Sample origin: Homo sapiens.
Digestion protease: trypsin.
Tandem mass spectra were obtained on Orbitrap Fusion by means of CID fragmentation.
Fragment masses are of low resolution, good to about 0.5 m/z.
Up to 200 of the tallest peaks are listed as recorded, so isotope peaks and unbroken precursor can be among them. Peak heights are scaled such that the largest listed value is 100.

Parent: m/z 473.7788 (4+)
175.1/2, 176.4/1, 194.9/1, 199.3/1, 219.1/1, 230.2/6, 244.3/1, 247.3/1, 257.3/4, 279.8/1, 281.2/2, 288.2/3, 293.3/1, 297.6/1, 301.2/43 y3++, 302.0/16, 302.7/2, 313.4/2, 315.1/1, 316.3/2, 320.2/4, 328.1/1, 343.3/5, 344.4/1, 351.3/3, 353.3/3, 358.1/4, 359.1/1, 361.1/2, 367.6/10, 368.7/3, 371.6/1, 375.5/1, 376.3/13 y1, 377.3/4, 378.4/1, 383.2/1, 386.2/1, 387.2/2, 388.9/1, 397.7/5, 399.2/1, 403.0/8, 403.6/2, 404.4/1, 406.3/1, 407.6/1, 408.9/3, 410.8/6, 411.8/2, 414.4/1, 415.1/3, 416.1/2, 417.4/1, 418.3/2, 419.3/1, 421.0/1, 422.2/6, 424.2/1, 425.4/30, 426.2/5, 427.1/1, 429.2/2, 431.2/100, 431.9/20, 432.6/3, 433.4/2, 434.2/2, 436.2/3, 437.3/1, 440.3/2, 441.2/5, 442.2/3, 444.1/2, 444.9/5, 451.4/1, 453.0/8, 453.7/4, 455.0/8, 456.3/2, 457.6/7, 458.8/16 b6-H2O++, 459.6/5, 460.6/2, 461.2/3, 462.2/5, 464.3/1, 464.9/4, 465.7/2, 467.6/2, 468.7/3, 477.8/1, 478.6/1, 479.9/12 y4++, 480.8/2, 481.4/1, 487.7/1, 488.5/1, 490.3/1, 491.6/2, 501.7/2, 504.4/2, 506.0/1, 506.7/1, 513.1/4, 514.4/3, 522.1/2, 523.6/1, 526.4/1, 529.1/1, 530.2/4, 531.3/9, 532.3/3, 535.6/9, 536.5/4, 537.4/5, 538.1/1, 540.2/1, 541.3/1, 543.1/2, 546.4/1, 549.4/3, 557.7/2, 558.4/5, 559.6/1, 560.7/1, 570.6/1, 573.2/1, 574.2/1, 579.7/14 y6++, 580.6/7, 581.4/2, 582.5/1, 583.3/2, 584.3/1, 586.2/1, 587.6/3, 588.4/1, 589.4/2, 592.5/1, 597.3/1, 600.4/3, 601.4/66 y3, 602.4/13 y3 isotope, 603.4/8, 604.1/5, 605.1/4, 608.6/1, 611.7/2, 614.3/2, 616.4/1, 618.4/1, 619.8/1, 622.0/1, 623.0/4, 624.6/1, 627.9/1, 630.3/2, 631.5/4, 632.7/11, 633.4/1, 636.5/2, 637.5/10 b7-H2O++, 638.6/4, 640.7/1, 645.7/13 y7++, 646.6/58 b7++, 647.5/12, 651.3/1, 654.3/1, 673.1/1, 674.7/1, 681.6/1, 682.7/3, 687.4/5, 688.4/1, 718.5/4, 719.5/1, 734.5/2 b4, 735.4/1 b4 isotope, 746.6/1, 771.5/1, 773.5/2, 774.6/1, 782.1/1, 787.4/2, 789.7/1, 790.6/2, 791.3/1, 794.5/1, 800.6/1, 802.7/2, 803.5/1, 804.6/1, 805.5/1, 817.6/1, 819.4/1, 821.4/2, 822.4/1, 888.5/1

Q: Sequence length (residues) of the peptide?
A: Residues: 10.

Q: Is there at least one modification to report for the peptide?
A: Yes, it has a TMT 6/10/11-plex tag on the N-terminus, oxidation on M1, a TMT 6/10/11-plex tag on K7 and a TMT 6/10/11-plex tag on K10.

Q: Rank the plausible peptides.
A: [TMT6plex]-M[Oxidation]PEMSIK[TMT6plex]PQK[TMT6plex]
Est. probability: 98%
Lower-ranked matches: none

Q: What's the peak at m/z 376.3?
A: m/z: 376.3 | Ion: y1 | Description: the last residue (K), charge 1+

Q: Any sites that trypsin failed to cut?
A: Zero missed sites.